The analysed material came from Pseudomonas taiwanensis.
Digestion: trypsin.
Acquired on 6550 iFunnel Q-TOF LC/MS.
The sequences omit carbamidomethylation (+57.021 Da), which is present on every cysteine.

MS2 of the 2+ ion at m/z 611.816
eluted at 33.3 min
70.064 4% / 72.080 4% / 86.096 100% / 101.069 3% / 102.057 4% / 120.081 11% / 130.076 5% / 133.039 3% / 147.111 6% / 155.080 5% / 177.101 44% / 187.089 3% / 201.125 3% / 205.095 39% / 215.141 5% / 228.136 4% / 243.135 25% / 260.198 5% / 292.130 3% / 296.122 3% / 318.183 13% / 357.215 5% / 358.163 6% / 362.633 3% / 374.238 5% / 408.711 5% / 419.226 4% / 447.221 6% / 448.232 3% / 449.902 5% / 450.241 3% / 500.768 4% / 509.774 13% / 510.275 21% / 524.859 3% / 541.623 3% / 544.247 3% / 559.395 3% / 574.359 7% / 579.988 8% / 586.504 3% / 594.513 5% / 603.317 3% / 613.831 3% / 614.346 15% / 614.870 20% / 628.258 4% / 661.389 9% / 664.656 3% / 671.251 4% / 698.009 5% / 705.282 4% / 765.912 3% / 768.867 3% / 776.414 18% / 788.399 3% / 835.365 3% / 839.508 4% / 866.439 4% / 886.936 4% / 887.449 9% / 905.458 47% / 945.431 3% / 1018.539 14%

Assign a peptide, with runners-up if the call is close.
GFIEDSSLNLK 0.99

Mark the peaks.
86.096 (immonium L/I), 120.081 (immonium F), 147.111 (y1), 177.101 (a2), 187.089 (b2-H2O), 201.125 (SL internal), 205.095 (b2), 228.136 (LN internal), 243.135 (IE internal), 260.198 (y2), 318.183 (b3), 357.215 (y3-NH3), 358.163 (IED internal), 374.238 (y3), 419.226 (a4), 447.221 (b4), 500.768 (y9-H2O++), 509.774 (y9++), 544.247 (b5-H2O), 574.359 (y5), 603.317 (precursor-NH3++), 661.389 (y6), 776.414 (y7), 887.449 (y8-H2O), 905.458 (y8), 945.431 (b9-H2O), 1018.539 (y9)

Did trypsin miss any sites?
It has none.